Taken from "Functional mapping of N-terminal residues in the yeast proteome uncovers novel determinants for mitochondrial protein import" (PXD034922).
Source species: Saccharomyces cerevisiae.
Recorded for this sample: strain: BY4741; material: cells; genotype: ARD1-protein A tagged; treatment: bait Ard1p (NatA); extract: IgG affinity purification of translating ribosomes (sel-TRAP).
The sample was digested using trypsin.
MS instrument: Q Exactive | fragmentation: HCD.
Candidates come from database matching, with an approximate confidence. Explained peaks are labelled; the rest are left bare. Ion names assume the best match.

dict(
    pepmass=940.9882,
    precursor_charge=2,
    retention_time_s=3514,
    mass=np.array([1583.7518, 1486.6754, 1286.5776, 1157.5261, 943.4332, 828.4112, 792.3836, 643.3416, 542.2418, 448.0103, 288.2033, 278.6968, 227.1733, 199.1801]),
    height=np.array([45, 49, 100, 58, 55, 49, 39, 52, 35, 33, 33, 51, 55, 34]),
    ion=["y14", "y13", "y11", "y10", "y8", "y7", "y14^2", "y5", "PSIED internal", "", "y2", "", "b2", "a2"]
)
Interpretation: LLAPSIEDVDANPEELR
Estimated confidence: near certain, 99%
Modified residues: none; Elemental formula: C81H133N21O30; Monoisotopic mass: 1879.9527 Da; Explained intensity: 88%; Cleavages seen: 9 of 16; Taxon: Saccharomyces cerevisiae